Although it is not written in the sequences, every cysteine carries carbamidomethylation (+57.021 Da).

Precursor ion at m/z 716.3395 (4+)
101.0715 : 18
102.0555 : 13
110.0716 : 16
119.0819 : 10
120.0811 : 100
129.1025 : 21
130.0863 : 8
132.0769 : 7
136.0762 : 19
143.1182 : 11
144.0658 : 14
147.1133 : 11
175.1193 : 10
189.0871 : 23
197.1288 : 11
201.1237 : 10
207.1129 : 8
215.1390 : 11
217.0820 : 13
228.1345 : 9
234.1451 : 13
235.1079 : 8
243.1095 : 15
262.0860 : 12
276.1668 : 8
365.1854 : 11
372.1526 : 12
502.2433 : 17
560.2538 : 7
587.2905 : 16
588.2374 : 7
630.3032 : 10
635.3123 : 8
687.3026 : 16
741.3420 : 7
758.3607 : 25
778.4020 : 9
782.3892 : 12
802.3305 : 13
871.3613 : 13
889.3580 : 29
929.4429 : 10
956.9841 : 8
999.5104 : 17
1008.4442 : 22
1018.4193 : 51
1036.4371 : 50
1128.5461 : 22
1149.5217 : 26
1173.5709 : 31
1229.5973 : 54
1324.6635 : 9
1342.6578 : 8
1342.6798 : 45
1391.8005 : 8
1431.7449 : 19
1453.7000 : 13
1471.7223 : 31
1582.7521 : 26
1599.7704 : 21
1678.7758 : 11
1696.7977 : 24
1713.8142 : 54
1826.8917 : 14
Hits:
#1 DTFSHVDSFLNQELTEQLQQHMSK (prob. 98%)
Modifications: none; Calculated mass: 2861.3290 Da; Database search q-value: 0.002; From protein: Nucleolar complex protein 3 homolog (NOC3L, A0A8V0Z576); Residues: 753-776; Taxon: Gallus gallus; Neutral mass: 2861.329 Da
Labelled peaks: y1 +K = 147.1133; y2 +S = 234.1451; y3 +M = 365.1854; y4 +H = 502.2433; y5 +Q = 630.3032; y6 +Q = 758.3607; y8 +QL = 999.5104; y9 +E = 1128.5461; y10 +T = 1229.5973; y11 +L = 1342.6798; y12 +E = 1471.7223; y13 +Q = 1599.7704; y14 +N = 1713.8142; y15 +L = 1826.8917; b2 +DT = 217.0820; b5 +FSH = 588.2374; b6 +V = 687.3026; b7 +D = 802.3305; b8 +S = 889.3580; b9 +F = 1036.4371; b10 +L = 1149.5217; y1-H2O = 129.1025; y1-NH3 = 130.0863; y4-NH3++ = 243.1095; y6-NH3 = 741.3420; y11-H2O = 1324.6635; y12-H2O = 1453.7000; y13-NH3 = 1582.7521; y14-NH3 = 1696.7977; b8-H2O = 871.3613; b9-H2O = 1018.4193; a2 = 189.0871; a9 = 1008.4442; LT-H2O internal = 197.1288; FS-CO internal = 207.1129; LT internal = 215.1390; LN internal = 228.1345; FS internal = 235.1079; NQE internal = 372.1526; imm Q = 101.0715; imm E = 102.0555; imm H = 110.0716; imm F = 120.0811

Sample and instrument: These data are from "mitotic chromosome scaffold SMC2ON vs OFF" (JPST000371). The specimen is from Gallus gallus. The study compares the protein composition of mitotic chromosome scaffolds from chicken cells with the condensin subunit SMC2 switched on or off. It uses SILAC labelling so that both conditions are mixed and quantified within the same runs. Experimental condition: material: mitotic chromosome scaffold; silac mix: SMC2 on versus SMC2 off. The sample was digested using trypsin. Spectra were acquired on LTQ Orbitrap Velos.